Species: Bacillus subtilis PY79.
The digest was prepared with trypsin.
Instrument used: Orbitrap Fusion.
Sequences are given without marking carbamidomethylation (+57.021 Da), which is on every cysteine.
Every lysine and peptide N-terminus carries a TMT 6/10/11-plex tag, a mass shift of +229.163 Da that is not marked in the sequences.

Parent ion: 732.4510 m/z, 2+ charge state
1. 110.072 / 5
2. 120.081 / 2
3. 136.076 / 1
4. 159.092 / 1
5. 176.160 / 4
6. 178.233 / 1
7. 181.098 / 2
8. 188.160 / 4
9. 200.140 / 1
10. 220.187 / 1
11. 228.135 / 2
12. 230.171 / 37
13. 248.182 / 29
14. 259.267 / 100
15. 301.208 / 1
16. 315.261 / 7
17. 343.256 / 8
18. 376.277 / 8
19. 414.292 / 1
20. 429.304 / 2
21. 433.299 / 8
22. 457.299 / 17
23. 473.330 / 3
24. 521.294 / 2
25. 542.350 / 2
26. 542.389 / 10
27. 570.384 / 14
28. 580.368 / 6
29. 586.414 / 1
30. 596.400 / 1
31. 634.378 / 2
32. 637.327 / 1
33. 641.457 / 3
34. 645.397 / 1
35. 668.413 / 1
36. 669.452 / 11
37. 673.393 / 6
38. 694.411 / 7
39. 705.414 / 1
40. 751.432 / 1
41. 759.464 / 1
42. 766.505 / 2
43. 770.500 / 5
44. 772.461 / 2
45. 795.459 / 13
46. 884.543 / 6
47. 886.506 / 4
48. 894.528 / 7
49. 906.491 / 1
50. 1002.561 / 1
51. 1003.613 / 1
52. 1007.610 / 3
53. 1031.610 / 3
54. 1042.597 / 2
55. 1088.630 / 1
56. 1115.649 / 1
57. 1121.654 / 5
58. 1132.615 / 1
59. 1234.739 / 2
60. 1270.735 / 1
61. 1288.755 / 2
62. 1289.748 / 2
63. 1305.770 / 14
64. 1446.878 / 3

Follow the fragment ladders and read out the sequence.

The neutral mass calculated from the precursor m/z 732.4510 and charge 2+ is 1462.887 Da.

Reading from the C-terminal end, the y series starts at water plus a proton (19.018):
y1 376.277: +357.259 = K(+229.16)
y2 433.299: +57.022 = G
y3 580.368: +147.069 = F
y4 694.411: +114.043 = N
y5 795.459: +101.048 = T
y6 894.528: +99.069 = V
y7 1007.610: +113.082 = L/I
y8 1121.654: +114.044 = N
From the final y ion to the whole peptide (MH+): 342.24 = L/I with the terminal +229.16

The b ions, taken from the N-terminus, build up from a proton (1.007):
b1 343.256: +342.249 = L/I with the terminal +229.16
b2 457.299: +114.043 = N
b3 570.384: +113.085 = L/I
b4 669.452: +99.068 = V
b5 770.500: +101.048 = T
b6 884.543: +114.043 = N
b7 1031.610: +147.067 = F
b8 1088.630: +57.020 = G
MH+ less water exceeds the last b ion by 357.25, corresponding to K(+229.16)

The assignment is LNLVTNFGK, and calculation gives its mass as 1462.891 Da. The masses do not tell L from I, so that choice is not read from the ladders.

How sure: firm, 99%
Assigned peaks: 120.08 immonium F | 230.17 intact tag | 315.26 a1 | 343.26 b1 | 376.28 y1 | 429.30 a2 | 433.30 y2 | 457.30 b2 | 542.39 a3 | 570.38 b3 | 580.37 y3 | 641.46 a4 | 669.45 b4 | 694.41 y4 | 770.50 b5 | 795.46 y5 | 884.54 b6 | 894.53 y6 | 1003.61 a7 | 1007.61 y7 | 1031.61 b7 | 1088.63 b8 | 1121.65 y8